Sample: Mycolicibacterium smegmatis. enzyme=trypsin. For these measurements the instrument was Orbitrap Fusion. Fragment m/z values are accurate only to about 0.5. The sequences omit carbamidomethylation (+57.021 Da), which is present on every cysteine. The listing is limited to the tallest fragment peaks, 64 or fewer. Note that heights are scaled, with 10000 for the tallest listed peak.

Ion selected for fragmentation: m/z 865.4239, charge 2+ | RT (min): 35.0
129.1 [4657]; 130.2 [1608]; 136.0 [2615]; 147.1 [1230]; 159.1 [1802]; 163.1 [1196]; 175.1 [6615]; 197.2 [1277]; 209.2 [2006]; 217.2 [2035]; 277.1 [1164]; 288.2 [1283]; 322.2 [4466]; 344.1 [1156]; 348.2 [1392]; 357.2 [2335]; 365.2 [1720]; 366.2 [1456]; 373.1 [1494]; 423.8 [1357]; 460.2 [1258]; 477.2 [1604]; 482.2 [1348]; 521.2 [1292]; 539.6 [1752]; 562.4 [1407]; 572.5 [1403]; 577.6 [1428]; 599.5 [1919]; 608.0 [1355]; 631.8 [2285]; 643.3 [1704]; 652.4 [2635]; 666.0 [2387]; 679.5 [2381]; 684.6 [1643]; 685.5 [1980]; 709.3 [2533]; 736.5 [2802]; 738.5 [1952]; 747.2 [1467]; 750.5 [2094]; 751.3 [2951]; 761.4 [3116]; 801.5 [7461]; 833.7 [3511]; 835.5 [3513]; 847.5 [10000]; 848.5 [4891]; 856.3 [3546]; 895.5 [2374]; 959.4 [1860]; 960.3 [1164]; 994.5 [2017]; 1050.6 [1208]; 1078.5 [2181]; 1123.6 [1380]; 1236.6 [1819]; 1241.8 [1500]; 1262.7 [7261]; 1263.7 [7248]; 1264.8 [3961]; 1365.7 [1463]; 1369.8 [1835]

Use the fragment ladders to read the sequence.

The precursor ion at m/z 865.4239 carries charge 2+, so its neutral mass is 1728.833 Da.

The y ladder begins at 19.018 (water plus a proton) and is read from the C-terminus:
y1 175.1: +156.1 = R
y 652.4: +477.3 = a gap, not read here
y 895.5: +243.1 = a gap (could be D + K/Q, or E + N, or G + W, or R + S, in either order)
y 994.5: +99.0 = V
y 1123.6: +129.1 = E
y 1236.6: +113.0 = L/I
y 1365.7: +129.1 = E
How far from the last y ion to MH+? 364.1 = a gap, not read here

Take a proton (1.007) as the start and read the b series from the N-terminus:
b2 209.2: +208.2 = a gap (could be A + H, in either order)
b3 365.2: +156.0 = R
b 736.5: +371.3 = a gap, not read here
b 835.5: +99.0 = V
b 1078.5: +243.0 = a gap (could be D + K/Q, or E + N, or G + W, or R + S, in either order)
b 1241.8: +163.3 = Y
b 1369.8: +128.0 = K/Q
From the last b ion up to MH+ less water: 342.0 = a gap (could be R + W, in either order)

b 1369.8 plus y 175.1 differs from the neutral mass plus two protons by 185.9 = W

Partial sequence: <gap 208.2>RELEV<gap 243.0>Y(K/Q)WR. L stands for leucine or isoleucine, which have the same mass.

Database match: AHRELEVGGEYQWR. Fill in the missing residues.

- AH: calculated 208.096, observed 208.2
- GGE: calculated 243.086, observed 243.0
Whole peptide: calculated 1728.833 Da, measured 1728.833.

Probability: 0.99
Peak assignments: immonium Y at 136.0, immonium W at 159.1, y1 at 175.1, b2 at 209.2, b3-NH3 at 348.2, b3 at 365.2, b4-NH3 at 477.2, y9(2+) at 562.4, y4 at 652.4, b12(2+) at 685.5, b6 at 736.5, y12(2+) at 761.4, b7 at 835.5, p-H2O(2+) at 856.3, y7 at 895.5, y8 at 994.5, a10 at 1050.6, b10 at 1078.5, y9 at 1123.6, y10 at 1236.6, b11 at 1241.8, y11 at 1365.7, b12 at 1369.8